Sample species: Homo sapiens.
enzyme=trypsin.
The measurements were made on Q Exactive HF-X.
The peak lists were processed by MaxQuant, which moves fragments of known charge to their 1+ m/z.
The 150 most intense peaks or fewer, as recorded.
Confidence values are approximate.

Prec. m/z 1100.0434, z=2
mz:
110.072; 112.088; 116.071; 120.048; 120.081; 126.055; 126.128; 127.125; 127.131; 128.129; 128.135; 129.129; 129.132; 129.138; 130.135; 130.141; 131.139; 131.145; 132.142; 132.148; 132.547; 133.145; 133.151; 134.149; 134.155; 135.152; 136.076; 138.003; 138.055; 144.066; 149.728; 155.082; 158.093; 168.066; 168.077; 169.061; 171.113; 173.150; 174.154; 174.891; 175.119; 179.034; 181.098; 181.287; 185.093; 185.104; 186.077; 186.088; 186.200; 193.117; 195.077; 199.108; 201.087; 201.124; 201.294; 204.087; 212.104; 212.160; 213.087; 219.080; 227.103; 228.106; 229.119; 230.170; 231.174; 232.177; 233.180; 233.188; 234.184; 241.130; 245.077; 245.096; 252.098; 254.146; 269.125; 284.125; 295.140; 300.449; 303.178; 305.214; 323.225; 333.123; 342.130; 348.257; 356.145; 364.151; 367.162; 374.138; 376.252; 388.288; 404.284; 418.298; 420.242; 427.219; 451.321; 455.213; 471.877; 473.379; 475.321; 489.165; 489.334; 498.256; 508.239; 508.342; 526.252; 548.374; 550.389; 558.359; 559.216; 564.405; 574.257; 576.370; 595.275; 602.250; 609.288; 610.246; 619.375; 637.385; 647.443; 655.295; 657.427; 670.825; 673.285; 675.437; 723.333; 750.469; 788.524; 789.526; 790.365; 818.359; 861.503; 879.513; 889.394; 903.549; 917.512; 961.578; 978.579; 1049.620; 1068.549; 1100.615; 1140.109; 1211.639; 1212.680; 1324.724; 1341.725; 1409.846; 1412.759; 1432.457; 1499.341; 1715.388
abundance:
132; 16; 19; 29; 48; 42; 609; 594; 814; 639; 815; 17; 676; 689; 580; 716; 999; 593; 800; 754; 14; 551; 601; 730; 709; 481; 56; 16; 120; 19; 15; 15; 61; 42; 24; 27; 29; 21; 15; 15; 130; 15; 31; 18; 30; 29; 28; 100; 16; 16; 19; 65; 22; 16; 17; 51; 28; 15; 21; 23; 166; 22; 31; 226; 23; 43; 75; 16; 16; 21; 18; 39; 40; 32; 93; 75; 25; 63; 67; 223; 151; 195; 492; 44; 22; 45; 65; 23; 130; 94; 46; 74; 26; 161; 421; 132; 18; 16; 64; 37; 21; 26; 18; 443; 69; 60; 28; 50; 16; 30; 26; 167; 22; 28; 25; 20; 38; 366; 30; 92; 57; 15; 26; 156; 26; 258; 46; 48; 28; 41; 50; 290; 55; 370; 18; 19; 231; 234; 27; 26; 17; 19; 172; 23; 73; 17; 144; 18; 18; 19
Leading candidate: NAM[Oxidation]PEDIAEYAVEIEGK[TMTpro]
Chance of being right: 99%
Next best: -
Elemental formula: C89[13C]7H152N20[15N]2O34S
Monoisotopic mass: 2198.0738 Da
Explained intensity: 78%
Backbone bonds with an ion: 13 of 16
Source protein: Titin (TTN, Q8WZ42)
Precursor neutral mass: 2198.072 Da
Order not fixed by the main ion series: N1-A2, P4-E5, D6-I7
Interpreted peaks: 126.128 [reporter], 127.125 [reporter], 127.131 [reporter], 128.129 [reporter], 128.135 [reporter], 129.129 [reporter], 129.132 [reporter], 129.138 [reporter], 130.135 [reporter], 130.141 [reporter], 131.139 [reporter], 131.145 [reporter], 132.142 [reporter], 132.148 [reporter], 133.145 [reporter], 133.151 [reporter], 134.149 [reporter], 134.155 [reporter], 135.152 [reporter], 136.076 [imm(Y)], 158.093 [a2+], 168.077 [b2-H2O+], 169.061 [b2-NH3+], 186.088 [b2+], 269.125 [b3-CH4SO+], 305.214 [tag ion], 333.123 [b3+], 342.130 [internal-PED], 364.151 [internal-AEY], 374.138 [internal-M[Oxidation]PE], 451.321 [y1+], 455.213 [internal-PEDI], 489.165 [internal-M[Oxidation]PED], 508.342 [y2+], 526.252 [internal-PEDIA], 559.216 [b5+], 610.246 [b6-CH4SO+], 619.375 [y3-H2O+], 637.385 [y3+], 655.295 [internal-PEDIAE], 723.333 [b7-CH4SO+], 750.469 [y4+], 861.503 [y5-H2O+], 879.513 [y5+], 978.579 [y6+], 1049.620 [y7+], 1212.680 [y8+], 1341.725 [y9+], 1412.759 [y10+]